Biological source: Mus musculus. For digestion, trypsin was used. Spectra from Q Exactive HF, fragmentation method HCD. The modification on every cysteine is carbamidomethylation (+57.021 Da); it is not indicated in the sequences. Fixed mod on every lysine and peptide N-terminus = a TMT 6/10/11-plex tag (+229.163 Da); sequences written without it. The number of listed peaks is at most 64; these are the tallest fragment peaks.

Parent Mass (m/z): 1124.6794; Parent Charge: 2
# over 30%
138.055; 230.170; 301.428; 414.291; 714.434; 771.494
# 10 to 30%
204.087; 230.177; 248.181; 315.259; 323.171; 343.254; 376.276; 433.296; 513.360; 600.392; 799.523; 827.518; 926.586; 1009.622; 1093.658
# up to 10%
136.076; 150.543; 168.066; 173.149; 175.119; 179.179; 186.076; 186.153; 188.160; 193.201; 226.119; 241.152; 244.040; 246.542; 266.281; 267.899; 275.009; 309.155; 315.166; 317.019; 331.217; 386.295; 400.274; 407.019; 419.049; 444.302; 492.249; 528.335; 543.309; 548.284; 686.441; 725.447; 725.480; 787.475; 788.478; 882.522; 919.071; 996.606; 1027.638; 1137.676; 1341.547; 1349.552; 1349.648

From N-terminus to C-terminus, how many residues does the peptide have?
Residue count: 18.

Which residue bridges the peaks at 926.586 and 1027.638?
They sit 101.052 apart, and that matches threonine (T) (residue mass 101.048).

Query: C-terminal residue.
Lysine, i.e. K.

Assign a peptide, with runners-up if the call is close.
IAVSNIVTQPPQPGAIGK, very strong

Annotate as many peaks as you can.
376.276 is y1; 433.296 is y2; 771.494 is y6; 996.606 is y8; 1093.658 is y9; 343.254 is b1; 414.291 is b2; 513.360 is b3; 600.392 is b4; 714.434 is b5; 827.518 is b6; 926.586 is b7; 1027.638 is b8; 882.522 is y7-NH3; 1009.622 is b8-H2O; 1137.676 is b9-H2O; 315.259 is a1; 386.295 is a2; 686.441 is a5; 799.523 is a6; 226.119 is internal-QP; 315.166 is internal-SNI; 323.171 is internal-QPP; 548.284 is internal-PPQPGA; 230.170 is cleaved tag

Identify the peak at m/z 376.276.
The annotation at m/z 376.276 is y1, which stands for the last residue (K), charge 1+.

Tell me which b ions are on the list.
b1, b2, b3, b4, b5, b6, b7 and b8.